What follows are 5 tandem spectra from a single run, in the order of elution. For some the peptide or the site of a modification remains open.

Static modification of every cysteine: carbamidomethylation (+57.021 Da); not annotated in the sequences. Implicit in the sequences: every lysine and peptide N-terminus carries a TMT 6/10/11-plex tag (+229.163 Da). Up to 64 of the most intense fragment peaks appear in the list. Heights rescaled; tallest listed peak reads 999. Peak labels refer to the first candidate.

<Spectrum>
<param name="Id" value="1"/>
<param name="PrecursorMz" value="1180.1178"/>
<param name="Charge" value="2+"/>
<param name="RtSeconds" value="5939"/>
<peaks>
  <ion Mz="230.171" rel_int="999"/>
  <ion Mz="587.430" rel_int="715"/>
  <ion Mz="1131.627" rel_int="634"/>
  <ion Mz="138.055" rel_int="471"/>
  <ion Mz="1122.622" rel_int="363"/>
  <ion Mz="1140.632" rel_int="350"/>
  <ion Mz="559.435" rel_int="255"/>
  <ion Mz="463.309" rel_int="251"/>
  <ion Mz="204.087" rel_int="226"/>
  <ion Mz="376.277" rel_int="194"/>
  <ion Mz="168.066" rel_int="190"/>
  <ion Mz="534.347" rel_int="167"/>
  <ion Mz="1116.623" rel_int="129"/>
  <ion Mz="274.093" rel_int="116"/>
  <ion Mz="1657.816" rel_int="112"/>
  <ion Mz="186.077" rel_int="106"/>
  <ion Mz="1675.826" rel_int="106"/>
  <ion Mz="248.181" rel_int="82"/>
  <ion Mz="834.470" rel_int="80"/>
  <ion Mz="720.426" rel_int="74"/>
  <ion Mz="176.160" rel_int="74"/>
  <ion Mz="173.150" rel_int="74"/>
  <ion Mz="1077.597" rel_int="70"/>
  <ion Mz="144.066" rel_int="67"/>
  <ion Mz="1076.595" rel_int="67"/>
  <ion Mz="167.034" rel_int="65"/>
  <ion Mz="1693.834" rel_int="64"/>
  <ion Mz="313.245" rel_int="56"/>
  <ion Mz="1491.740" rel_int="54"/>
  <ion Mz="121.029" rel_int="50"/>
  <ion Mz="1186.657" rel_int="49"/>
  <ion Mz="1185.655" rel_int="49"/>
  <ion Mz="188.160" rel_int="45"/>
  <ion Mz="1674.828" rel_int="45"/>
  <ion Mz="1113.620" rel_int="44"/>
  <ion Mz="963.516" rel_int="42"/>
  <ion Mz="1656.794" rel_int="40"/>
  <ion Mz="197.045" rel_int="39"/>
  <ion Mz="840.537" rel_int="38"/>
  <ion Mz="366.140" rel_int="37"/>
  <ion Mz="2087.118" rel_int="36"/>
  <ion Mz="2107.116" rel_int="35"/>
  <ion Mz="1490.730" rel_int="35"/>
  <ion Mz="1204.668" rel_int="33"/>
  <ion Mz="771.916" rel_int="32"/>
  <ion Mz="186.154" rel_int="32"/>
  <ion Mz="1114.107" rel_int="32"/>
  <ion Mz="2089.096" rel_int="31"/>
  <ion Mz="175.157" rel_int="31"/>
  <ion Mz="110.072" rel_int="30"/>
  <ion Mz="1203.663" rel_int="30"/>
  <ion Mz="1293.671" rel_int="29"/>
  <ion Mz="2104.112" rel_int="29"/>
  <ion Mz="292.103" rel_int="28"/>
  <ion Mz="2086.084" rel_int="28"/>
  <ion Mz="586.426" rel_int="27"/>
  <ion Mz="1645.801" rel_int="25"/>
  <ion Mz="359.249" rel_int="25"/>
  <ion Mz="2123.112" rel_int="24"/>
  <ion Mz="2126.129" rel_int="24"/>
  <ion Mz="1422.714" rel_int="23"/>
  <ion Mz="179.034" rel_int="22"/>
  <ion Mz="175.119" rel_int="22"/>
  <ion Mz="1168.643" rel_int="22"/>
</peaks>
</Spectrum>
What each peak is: y(1) +K (376.277), y(2) +S (463.309), y(3) +A (534.347), y(4) +W (720.426), y(5) +N (834.470), y(6) +E (963.516), y(7) +I (1076.595), b(1) +K (587.430), y(1)-NH3 (359.249), y(11)-H3PO4 (1490.730), y(13)-H3PO4 (1674.828), b(4)-H2O (840.537), b(7)-H3PO4 (1185.655), a(1) (559.435), whole tag (230.171), y(7) M+1 (1077.597), b(7)-H3PO4 M+1 (1186.657), y(11)-H3PO4 M+1 (1491.740)
Call: KPSSET[Phospho]DIENWASK
Conf.: 0.45
Alternatives: KPSS[Phospho]ETDIENWASK, 0.40; KPS[Phospho]SETDIENWASK, 0.15
The site of the modification is ambiguous.

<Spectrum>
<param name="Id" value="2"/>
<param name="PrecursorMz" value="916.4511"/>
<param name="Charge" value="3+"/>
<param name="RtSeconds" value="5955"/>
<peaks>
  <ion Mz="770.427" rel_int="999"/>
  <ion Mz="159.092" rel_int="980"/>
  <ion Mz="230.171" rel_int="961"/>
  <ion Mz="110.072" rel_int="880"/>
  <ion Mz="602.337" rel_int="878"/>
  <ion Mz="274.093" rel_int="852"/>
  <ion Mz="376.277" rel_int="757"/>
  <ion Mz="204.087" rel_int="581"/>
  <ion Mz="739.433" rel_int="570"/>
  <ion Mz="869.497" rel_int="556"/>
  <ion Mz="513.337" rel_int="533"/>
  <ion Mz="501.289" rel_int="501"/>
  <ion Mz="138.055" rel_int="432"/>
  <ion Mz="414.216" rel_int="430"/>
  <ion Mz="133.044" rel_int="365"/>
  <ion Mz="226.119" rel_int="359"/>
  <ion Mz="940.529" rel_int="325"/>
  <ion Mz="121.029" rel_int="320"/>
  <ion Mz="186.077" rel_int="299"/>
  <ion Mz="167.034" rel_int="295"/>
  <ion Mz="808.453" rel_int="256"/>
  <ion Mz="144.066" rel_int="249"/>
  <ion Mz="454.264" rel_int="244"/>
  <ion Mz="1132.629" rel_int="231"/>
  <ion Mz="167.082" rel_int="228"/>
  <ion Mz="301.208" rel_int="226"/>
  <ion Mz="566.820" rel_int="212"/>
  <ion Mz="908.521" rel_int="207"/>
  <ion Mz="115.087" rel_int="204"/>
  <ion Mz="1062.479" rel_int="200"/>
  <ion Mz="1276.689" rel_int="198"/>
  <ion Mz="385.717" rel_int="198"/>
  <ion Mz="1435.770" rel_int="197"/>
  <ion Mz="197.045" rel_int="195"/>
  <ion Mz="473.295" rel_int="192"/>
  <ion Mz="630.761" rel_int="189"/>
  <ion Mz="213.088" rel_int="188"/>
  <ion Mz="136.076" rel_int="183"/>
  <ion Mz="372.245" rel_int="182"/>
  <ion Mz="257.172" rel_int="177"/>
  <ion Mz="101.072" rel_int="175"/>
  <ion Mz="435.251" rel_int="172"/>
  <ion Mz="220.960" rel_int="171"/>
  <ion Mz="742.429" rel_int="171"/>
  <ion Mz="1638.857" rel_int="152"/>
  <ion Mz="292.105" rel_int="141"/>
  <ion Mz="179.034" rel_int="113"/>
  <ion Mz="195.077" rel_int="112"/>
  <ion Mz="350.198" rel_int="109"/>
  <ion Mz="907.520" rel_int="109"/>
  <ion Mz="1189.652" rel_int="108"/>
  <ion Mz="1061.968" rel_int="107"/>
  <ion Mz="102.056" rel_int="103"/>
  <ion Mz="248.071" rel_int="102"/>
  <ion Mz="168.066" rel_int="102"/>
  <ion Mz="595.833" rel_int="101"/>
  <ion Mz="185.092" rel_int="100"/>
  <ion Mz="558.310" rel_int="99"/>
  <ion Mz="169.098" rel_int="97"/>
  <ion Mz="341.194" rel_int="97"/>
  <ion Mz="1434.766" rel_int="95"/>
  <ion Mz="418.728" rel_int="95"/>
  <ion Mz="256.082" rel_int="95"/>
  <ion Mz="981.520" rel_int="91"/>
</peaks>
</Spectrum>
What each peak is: y(1) +K (376.277), y(2) +H (513.337), y(2) 2+ (257.172), y(4) +PE (739.433), b(1) +A (301.208), b(2) +A (372.245), b(3) +E (501.289), b(4) +T (602.337), b(6) +PA (770.427), b(7) +V (869.497), b(8) +A (940.529), y(5)-H3PO4 (808.453), y(6)-H3PO4 (907.520), y(6)-H3PO4 2+ (454.264), y(8)-H3PO4 (1132.629), y(8)-H3PO4 2+ (566.820), y(9)-H3PO4 (1189.652), y(10)-H3PO4 (1276.689), a(3) (473.295), a(6) (742.429), internal PA (169.098), internal PQ (226.119), internal SC (248.071), Imm-Q (101.072), Imm-E (102.056), Imm-H (110.072), Imm-C(cam) (133.044), Imm-W (159.092), whole tag (230.171)
Call: AAETPAVASCWSGPQVS[Phospho]PEHK
Conf.: 0.99
Alternatives: none

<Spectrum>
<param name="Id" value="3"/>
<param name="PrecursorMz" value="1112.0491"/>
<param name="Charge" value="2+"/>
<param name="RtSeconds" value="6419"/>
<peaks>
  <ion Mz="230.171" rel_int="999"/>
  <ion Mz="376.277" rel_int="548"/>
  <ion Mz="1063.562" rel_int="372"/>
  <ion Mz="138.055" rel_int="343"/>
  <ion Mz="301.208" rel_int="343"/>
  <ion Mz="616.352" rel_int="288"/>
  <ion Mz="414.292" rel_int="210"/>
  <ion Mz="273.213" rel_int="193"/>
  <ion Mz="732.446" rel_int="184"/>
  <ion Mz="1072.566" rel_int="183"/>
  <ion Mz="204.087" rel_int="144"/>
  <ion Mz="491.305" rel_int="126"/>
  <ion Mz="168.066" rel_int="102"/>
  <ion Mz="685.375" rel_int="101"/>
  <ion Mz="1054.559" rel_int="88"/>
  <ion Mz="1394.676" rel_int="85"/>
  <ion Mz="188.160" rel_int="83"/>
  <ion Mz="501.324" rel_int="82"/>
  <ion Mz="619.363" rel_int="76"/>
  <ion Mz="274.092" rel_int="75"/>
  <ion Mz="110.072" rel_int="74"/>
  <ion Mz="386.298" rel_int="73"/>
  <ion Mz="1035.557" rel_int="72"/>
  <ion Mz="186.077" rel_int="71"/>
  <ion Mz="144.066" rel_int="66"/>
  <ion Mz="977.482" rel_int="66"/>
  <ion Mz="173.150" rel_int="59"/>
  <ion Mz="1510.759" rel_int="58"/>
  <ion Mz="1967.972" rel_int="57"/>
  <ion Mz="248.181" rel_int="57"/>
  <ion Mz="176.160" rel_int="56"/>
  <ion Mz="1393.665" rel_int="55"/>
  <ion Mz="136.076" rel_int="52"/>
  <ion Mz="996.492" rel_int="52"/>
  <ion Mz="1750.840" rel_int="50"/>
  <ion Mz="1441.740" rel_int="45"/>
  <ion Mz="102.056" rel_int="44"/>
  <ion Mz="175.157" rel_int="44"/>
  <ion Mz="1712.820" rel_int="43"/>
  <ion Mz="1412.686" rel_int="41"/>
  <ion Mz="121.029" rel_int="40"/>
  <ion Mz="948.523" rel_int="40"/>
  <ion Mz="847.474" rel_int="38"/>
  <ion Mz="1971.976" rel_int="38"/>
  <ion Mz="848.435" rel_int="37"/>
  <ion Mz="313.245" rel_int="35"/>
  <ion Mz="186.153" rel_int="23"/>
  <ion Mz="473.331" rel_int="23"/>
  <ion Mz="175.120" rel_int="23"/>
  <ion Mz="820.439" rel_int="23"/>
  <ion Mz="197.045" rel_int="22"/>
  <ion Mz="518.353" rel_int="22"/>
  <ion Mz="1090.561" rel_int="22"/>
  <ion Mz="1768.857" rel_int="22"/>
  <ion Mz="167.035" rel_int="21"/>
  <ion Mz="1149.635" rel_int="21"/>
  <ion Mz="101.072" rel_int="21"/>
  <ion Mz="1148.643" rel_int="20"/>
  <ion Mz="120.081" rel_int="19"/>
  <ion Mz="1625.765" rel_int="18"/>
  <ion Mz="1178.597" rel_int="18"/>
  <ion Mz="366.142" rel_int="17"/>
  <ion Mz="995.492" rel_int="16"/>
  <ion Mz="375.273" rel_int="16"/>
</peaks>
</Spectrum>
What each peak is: y(1) +K (376.277), y(2) +D (491.305), y(3) +Q (619.363), y(4) +L (732.446), y(5) +D (847.474), y(6) +T (948.523), y(7) +S (1035.557), y(8) +L (1148.643), b(1) +A (301.208), b(2) +L (414.292), b(3) +S (501.324), b(4) +D (616.352), b(5)-H3PO4 (685.375), b(6)-H3PO4 (848.435), b(7)-H3PO4 (977.482), b(8)-H3PO4 (1090.561), b(11)-H3PO4 (1393.665), a(1) (273.213), a(2) (386.298), a(3) (473.331), Imm-Q (101.072), Imm-E (102.056), Imm-Y (136.076), whole tag (230.171), b(11)-H3PO4 M+1 (1394.676)
Call: ALSDS[Phospho]YELSTDLQDK
Conf.: 0.99
Alternatives: none

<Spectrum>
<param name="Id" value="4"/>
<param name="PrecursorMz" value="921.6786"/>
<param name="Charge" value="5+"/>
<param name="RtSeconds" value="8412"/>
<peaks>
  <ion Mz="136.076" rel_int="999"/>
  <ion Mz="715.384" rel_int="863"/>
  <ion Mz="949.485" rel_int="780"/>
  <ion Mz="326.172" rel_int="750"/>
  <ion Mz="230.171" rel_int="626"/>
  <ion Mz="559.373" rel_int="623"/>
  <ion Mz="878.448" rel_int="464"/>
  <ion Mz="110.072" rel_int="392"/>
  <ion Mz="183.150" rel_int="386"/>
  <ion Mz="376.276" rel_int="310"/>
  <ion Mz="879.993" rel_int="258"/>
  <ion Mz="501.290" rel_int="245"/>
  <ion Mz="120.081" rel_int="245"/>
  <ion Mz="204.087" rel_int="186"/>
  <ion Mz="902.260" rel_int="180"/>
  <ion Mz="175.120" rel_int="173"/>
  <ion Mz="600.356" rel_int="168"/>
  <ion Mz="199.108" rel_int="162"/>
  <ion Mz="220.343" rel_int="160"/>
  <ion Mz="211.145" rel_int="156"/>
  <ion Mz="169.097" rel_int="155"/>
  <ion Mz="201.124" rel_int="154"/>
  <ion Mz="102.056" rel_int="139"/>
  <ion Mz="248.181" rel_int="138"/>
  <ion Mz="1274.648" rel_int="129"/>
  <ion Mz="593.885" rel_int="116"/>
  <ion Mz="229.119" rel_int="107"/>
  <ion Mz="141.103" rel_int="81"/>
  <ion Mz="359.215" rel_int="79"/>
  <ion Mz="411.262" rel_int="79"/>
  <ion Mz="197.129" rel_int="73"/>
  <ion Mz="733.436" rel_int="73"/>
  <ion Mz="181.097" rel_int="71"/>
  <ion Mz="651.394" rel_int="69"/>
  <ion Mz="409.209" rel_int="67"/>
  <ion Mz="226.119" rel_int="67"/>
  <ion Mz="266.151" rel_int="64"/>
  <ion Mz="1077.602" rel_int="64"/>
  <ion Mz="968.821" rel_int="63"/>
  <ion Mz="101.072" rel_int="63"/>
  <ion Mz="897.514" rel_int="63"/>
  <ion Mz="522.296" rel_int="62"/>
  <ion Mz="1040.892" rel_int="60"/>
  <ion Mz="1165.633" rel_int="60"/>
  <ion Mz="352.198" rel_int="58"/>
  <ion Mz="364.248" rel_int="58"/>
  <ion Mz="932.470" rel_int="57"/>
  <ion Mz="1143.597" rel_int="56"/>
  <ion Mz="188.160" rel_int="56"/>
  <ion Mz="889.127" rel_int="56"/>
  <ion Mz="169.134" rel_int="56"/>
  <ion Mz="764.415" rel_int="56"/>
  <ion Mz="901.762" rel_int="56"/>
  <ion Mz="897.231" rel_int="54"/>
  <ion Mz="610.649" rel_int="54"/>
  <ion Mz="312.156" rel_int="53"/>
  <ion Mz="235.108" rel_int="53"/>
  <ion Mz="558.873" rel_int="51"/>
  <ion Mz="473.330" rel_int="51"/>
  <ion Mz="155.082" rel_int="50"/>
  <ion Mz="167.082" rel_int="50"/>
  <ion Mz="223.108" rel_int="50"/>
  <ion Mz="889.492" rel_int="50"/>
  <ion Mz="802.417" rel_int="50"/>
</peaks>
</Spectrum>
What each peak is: y(1) +K (376.276), y(6) 2+ (559.373), b(1) +E (359.215), b(3) +AA (501.290), b(4) +V (600.356), b(5) +D (715.384), b(6) +Y (878.448), b(7) +A (949.485), b(10) +PID (1274.648), y(7)-H3PO4 2+ (593.885), y(8)-H3PO4 2+ (651.394), y(13)-H3PO4 2+ (879.993), y(17)-H3PO4 2+ (1077.602), internal AP-CO (141.103), internal GP (155.082), internal AP (169.097), internal PI-CO (183.150), internal TV (201.124), internal PI (211.145), internal QP (226.119), internal ID (229.119), internal YA (235.108), internal PID (326.172), Imm-Q (101.072), Imm-E (102.056), Imm-H (110.072), Imm-Y (136.076), whole tag (230.171)
Call: EAAVDYAPIDITVNLDAGASHGPLQPDSASDS[Phospho]PKSSLK
Conf.: 0.85
Alternatives: another sequence or form, 0.15

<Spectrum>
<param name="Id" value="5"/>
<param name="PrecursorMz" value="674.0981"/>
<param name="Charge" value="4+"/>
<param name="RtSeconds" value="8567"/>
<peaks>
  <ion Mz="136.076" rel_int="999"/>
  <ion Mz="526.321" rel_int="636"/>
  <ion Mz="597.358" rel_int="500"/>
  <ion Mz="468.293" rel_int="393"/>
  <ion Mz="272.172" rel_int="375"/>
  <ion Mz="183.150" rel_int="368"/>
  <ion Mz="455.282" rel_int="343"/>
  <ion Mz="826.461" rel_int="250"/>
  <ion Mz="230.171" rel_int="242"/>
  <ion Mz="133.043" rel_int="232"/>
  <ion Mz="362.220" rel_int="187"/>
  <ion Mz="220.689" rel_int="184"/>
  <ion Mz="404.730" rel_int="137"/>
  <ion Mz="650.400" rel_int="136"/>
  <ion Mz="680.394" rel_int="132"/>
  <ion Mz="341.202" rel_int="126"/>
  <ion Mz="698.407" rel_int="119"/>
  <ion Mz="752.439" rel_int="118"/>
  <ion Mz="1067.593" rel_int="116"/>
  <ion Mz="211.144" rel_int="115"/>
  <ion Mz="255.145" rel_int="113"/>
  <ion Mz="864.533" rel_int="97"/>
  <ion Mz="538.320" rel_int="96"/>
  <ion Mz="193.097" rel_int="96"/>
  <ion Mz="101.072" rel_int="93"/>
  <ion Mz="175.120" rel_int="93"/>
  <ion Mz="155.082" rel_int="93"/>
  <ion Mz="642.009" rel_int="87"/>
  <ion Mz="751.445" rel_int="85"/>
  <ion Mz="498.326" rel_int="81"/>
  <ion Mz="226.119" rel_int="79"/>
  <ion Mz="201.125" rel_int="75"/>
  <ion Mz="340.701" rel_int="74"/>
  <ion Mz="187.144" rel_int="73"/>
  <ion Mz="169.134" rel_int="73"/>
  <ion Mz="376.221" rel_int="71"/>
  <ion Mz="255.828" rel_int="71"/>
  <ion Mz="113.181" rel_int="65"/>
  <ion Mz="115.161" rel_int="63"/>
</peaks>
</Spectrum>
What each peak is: y(1) +R (175.120), y(2) +P (272.172), y(4) +PV (468.293), b(3) +GPA (455.282), b(4) +A (526.321), b(5) +A (597.358), b(6) +T (698.407), b(8) +AG (826.461), y(2)-NH3 (255.145), y(6)-H3PO4 (650.400), y(7)-H3PO4 (751.445), y(8)-H3PO4 (864.533), b(6)-H2O (680.394), a(4) (498.326), internal PL-CO (183.150), internal LS (201.125), internal PL (211.144), Imm-C(cam) (133.043), Imm-Y (136.076), whole tag (230.171)
Call: GPAAATAGYGCPLLSDLTLS[Phospho]PVPR
Conf.: 0.90
Alternatives: none

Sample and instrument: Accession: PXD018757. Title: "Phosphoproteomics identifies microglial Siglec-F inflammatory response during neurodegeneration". Species: Mus musculus. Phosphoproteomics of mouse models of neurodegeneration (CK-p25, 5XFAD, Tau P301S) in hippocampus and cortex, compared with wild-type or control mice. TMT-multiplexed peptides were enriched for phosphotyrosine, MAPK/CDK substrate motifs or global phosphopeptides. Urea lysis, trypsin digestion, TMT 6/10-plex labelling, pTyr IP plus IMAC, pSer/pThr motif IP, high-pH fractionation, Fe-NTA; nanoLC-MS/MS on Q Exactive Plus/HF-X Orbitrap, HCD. Recorded for this sample: method: TMT labelled, phosphopeptide enrichment, LC-MS/MS. The digest was prepared with trypsin. MS2 fragmentation method: HCD.